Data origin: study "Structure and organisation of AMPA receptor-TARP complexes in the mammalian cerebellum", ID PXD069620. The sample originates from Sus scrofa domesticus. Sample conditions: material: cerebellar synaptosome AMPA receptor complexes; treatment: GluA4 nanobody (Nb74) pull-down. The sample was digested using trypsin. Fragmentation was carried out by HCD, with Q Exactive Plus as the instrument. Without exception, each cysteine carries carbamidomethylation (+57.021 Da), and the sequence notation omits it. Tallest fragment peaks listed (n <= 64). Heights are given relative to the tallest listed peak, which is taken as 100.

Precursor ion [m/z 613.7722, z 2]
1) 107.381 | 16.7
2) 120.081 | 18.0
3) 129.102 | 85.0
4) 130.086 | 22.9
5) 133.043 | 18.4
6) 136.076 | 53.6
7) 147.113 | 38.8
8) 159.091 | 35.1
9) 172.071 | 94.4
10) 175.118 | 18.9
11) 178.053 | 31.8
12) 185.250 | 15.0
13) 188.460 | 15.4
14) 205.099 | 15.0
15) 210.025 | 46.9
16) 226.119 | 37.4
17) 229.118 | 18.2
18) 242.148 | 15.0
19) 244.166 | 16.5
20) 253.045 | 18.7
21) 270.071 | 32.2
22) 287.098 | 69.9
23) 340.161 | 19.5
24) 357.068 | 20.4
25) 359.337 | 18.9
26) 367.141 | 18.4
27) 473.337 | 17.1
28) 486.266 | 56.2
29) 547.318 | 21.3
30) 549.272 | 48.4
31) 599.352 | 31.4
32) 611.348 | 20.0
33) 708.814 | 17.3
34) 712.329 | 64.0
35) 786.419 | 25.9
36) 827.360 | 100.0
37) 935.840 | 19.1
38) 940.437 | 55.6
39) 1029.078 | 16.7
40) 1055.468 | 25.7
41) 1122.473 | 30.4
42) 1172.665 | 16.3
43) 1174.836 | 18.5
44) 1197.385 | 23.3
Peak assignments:
147.113  y1
549.272  y4
712.329  y5
827.360  y6
940.437  y7
1055.468  y8
172.071  b2
287.098  b3
129.102  y1-H2O
130.086  y1-NH3
270.071  b3-NH3
229.118  internal DI
133.043  Imm-C(cam)
136.076  Imm-Y
Call: NGDIDYCELK
Confidence: 0.99
Modified residues: only the fixed ones | Calculated mass: 1225.5285 Da | Error: +1.1 ppm | Bond coverage: 6 of 9 | Observed mass: 1225.530 Da | Order not fixed by the main ion series: N1-G2, C7-L9